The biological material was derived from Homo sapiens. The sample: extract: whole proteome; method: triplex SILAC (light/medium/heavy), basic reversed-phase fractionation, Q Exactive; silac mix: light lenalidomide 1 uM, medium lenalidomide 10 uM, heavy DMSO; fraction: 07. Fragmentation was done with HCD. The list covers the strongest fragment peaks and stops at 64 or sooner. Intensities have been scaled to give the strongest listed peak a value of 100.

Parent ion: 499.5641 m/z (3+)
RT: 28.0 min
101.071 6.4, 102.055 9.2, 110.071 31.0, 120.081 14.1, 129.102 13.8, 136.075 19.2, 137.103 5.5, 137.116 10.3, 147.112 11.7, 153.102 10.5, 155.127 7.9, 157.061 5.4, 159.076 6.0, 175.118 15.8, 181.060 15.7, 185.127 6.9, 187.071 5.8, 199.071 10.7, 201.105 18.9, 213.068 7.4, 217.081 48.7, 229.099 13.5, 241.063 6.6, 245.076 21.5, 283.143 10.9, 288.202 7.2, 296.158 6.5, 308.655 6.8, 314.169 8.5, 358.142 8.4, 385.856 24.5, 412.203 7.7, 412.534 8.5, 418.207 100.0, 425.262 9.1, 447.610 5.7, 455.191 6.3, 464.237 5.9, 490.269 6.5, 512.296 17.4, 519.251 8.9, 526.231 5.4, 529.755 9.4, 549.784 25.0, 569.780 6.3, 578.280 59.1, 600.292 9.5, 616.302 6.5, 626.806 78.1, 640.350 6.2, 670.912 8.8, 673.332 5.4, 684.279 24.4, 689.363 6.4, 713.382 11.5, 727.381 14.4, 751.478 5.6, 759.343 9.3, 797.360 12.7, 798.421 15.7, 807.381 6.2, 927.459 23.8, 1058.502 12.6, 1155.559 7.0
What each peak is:
101.071,Imm-Q
102.055,Imm-E
110.071,Imm-H
159.076,internal AS
175.118,y1
201.105,internal PM-CO
217.081,a2
229.099,internal PM
245.076,b2
288.202,y2
358.142,internal PME
385.856,y10+++
418.207,y11+++
425.262,y3
455.191,internal EPPM
464.237,y8++
512.296,y4
526.231,internal PPMEA
529.755,y9++
578.280,y10++
626.806,y11++
640.350,y5
727.381,y6
798.421,y7
927.459,y8
1058.502,y9
1155.559,y10
Best candidate: DEPPMEASQSHLR (0.99)
Theoretical neutral mass: 1495.6725 Da; Intensity explained: 62%; Backbone bonds with an ion: 11 of 12; Protein's organism: Homo sapiens; Observed mass: 1495.670 Da; Order not fixed by the main ion series: D1-E2